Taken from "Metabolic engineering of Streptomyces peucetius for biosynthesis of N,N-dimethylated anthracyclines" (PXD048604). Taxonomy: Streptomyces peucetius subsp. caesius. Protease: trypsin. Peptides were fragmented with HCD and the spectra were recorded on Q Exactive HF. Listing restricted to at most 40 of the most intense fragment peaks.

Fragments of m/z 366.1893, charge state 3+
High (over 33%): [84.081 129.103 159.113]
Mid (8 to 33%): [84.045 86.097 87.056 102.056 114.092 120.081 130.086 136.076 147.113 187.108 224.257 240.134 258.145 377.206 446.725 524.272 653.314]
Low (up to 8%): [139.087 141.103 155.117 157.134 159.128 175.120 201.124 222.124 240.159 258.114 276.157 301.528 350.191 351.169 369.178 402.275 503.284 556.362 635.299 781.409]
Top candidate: SVEKEFTEK (confident)
Modifications: none
Error: +1.2 ppm
Share of listed intensity explained: 72%
Cleavages seen: 7 of 8
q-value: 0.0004
Taxon: Streptomyces peucetius
Neutral mass: 1095.546 Da
Order not fixed by the main ion series: S1-V2
Marked peaks:
| m/z | ion |
|---|---|
| 147.113 | y1 +K |
| 276.157 | y2 +E |
| 377.206 | y3 +T |
| 524.272 | y4 +F |
| 653.314 | y5 +E |
| 781.409 | y6 +K |
| 187.108 | b2 +SV |
| 129.103 | y1-H2O |
| 130.086 | y1-NH3 |
| 258.145 | y2-H2O |
| 635.299 | y5-H2O |
| 446.725 | y7-H2O 2+ |
| 159.113 | a2 |
| 84.045 | E-H2O immonium |
| 84.081 | K-NH3 immonium |
| 102.056 | E immonium |
| 120.081 | F immonium |